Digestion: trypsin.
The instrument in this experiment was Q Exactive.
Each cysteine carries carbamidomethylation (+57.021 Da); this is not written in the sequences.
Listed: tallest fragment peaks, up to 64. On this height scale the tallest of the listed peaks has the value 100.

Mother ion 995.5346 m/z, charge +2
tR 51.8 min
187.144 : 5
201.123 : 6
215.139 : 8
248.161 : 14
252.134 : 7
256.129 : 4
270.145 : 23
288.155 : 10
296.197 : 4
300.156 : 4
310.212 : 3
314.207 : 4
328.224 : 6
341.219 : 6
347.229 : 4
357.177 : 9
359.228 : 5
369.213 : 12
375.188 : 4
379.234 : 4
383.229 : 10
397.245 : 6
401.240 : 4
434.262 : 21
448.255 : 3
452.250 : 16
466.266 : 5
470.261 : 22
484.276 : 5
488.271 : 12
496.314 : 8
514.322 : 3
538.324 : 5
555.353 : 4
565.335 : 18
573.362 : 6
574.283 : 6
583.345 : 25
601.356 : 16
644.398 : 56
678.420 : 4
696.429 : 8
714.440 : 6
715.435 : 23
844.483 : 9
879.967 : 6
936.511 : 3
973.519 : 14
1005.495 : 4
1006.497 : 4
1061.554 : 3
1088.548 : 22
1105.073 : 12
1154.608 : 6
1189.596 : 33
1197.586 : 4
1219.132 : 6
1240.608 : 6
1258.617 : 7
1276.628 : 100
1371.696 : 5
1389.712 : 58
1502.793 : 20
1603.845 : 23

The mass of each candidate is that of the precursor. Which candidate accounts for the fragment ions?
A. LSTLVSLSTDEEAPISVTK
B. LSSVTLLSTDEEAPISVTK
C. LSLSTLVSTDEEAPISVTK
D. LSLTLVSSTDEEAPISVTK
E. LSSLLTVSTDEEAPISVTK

B, that is, LSSVTLLSTDEEAPISVTK. Matched b and y ions per candidate: 15 for A, 18 for B, 14 for C, 13 for D and 15 for E.

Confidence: 0.99
Marked peaks: 187.144 -> int(TL-CO) | 201.123 -> b2+ | 215.139 -> int(TL) | 248.161 -> y2+ | 270.145 -> b3-H2O+ | 288.155 -> b3+ | 296.197 -> int(VTL-H2O) | 310.212 -> int(TLL-H2O) | 314.207 -> int(VTL) | 328.224 -> int(TLL) | 347.229 -> y3+ | 369.213 -> b4-H2O+ | 375.188 -> int(SSVT) | 397.245 -> int(PISV) | 401.240 -> int(SVTL) | 434.262 -> y4+ | 470.261 -> b5-H2O+ | 488.271 -> b5+ | 573.362 -> a6+ | 583.345 -> b6-H2O+ | 601.356 -> b6+ | 644.398 -> y6+ | 696.429 -> b7-H2O+ | 714.440 -> b7+ | 715.435 -> y7+ | 844.483 -> y8+ | 973.519 -> y9+ | 1088.548 -> y10+ | 1189.596 -> y11+ | 1258.617 -> y12-H2O+ | 1276.628 -> y12+ | 1371.696 -> y13-H2O+ | 1389.712 -> y13+ | 1502.793 -> y14+ | 1603.845 -> y15+